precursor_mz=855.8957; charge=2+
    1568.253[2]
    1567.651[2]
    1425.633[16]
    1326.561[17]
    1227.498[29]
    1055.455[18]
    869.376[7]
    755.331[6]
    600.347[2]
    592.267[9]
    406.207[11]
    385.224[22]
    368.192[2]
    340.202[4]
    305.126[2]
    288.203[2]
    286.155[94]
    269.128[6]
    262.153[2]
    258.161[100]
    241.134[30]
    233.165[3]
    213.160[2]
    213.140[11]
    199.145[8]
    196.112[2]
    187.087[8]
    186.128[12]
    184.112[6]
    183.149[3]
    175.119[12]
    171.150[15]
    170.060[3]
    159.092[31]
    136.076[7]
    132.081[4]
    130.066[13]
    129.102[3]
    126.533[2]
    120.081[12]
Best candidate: WVVVGDWNYGEGSSR
ID confidence: firm, 99%
Calculated mass: 1709.7798 Da; Mass error: -1.7 ppm; Intensity explained: 75%; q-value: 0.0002; Protein match: Aconitate hydratase, mitochondrial (SMACR_03518, A0A8S9A201); Protein positions: 624-638; Taxon: Sordaria macrospora; Order taken from the database: W1-V2, G5-D6, G10-E11, G12-S13
What each peak is:
175.119,y1
262.153,y2
406.207,y4
592.267,y6
755.331,y7
869.376,y8
1055.455,y9
1227.498,y11
1326.561,y12
1425.633,y13
286.155,b2
385.224,b3
258.161,a2
171.150,int(VV-CO)
199.145,int(VV)
136.076,immonium Y
159.092,immonium W

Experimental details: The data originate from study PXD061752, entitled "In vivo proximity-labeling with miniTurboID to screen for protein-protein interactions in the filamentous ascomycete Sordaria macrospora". Source organism: Sordaria macrospora. Sample details: material: mycelium, biotin affinity-enriched proteins; medium: Biomalt maize medium. Enzymatic digestion was performed using trypsin. The instrument used was Q Exactive HF. Fragment m/z values are singly charged equivalents where a charge could be assigned, and as recorded otherwise.